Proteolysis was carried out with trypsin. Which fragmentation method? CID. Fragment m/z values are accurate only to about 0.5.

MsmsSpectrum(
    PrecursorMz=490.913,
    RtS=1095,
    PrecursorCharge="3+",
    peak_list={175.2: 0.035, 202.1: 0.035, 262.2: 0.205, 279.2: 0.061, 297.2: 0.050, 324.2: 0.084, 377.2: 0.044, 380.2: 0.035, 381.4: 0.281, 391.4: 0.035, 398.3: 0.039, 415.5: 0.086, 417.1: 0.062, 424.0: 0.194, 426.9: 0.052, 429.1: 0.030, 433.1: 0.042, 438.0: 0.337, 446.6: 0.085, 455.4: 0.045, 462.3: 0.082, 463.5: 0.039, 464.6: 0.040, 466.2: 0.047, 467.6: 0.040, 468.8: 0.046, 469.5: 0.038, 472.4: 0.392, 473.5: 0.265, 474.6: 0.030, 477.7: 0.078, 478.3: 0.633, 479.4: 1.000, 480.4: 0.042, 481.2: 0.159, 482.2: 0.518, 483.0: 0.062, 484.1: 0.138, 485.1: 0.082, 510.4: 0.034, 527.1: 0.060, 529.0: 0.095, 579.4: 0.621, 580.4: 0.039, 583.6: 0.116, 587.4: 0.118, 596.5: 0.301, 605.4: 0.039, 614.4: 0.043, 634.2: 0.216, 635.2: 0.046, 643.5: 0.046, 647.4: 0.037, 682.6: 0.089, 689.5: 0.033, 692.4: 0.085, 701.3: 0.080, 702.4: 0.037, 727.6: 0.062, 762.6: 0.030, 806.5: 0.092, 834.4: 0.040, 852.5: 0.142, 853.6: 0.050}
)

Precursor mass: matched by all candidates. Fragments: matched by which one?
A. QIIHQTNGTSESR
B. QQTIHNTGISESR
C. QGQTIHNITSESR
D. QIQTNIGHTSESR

C

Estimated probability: 99%
Identified fragments: 175.2 (y1 +R) | 262.2 (y2 +S) | 391.4 (y3 +E) | 478.3 (y4 +S) | 579.4 (y5 +T) | 692.4 (y6 +I) | 806.5 (y7 +N) | 472.4 (y8++ +H) | 529.0 (y9++ +I) | 643.5 (y11++ +QT) | 605.4 (b11++) | 297.2 (b3-NH3) | 510.4 (b5-H2O) | 647.4 (b6-H2O) | 324.2 (b6-H2O++) | 381.4 (b7-H2O++) | 438.0 (b8-H2O++) | 596.5 (b11-H2O++) | 580.4 (y5 13C)